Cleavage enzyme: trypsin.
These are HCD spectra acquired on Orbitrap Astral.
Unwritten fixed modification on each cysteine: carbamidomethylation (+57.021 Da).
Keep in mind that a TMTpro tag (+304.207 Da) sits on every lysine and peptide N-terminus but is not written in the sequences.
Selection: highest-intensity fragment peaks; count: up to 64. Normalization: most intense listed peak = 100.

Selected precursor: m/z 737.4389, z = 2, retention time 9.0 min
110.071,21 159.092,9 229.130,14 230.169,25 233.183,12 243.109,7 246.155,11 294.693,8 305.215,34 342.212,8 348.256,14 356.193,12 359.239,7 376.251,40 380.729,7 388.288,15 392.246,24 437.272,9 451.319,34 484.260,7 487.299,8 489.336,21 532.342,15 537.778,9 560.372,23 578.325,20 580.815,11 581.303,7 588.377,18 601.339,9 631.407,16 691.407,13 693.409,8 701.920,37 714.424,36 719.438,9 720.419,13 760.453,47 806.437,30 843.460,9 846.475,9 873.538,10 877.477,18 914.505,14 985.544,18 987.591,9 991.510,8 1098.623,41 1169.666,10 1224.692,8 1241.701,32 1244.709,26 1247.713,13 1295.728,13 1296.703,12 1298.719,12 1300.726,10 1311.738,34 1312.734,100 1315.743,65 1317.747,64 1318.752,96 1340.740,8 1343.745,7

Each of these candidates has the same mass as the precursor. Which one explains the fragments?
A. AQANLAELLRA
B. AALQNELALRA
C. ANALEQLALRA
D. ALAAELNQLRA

D. Totals of matched b and y ions: 4 for A, 6 for B, 4 for C and 15 for D.

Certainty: secure
Matched peaks: 760.453 b5, 1098.623 y10, 376.251 b1, 714.424 y6, 305.215 intact tag, 560.372 b3, 489.336 b2, 985.544 y9, 631.407 b4, 229.130 y2-NH3, 348.256 a1, 914.505 y8, 356.193 LNQ internal, 246.155 y2, 873.538 b6, 601.339 y5, 843.460 y7, 487.299 y4, 342.212 y3-NH3, 359.239 y3